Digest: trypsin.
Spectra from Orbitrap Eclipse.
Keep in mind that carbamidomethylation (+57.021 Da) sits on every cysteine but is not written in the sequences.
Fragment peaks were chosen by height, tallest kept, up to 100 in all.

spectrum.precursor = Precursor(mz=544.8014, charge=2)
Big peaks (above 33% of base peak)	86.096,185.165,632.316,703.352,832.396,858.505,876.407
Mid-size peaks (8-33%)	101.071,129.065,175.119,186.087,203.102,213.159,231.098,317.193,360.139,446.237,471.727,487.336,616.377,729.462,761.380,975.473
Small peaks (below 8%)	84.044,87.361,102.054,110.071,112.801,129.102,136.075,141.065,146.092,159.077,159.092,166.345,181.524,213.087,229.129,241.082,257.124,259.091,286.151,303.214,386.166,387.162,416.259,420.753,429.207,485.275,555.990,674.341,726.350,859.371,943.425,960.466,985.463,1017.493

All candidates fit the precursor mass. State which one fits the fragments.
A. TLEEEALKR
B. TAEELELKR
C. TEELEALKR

Which one? C, TEELEALKR.

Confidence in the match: 99%
Ions assigned:
86.10 L/I immonium
858.51 y7
203.10 a2
175.12 y1
729.46 y6
616.38 y5
231.10 b2
487.34 y4
360.14 b3
84.04 E-H2O immonium
485.28 y8-H2O(2+)
420.75 y7-H2O(2+)
102.05 E immonium
213.09 b2-H2O
303.21 y2